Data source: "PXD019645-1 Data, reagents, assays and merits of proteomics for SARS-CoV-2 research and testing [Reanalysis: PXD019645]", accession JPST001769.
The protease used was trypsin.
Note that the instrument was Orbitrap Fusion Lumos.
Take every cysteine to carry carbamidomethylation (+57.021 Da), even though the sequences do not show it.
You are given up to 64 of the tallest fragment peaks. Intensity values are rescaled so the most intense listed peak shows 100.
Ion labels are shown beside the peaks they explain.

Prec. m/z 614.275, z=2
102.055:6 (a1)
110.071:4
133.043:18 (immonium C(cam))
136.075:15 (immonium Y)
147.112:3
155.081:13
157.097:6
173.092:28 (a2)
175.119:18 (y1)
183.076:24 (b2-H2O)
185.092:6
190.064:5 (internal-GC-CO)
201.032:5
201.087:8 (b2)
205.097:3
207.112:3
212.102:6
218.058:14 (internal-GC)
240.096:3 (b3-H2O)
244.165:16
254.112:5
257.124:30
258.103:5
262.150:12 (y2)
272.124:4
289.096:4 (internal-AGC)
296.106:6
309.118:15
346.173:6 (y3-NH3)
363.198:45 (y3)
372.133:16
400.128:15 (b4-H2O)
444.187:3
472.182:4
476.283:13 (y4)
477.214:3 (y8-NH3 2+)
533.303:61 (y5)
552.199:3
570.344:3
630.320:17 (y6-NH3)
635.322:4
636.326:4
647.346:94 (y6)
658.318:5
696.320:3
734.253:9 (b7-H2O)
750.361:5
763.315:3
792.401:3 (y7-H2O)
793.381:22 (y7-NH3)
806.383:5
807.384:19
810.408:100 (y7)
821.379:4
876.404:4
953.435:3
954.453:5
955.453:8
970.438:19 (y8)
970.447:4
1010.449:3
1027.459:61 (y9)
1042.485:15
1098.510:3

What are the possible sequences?
EAGCYNGITSR
Probability: 0.99

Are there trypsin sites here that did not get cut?
No.

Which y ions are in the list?
y1, y2, y3, y4, y5, y6, y7, y8 and y9.

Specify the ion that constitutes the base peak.
The signal at m/z 810.408 is annotated y7: the last 7 residues (YNGITSR), charge 1+.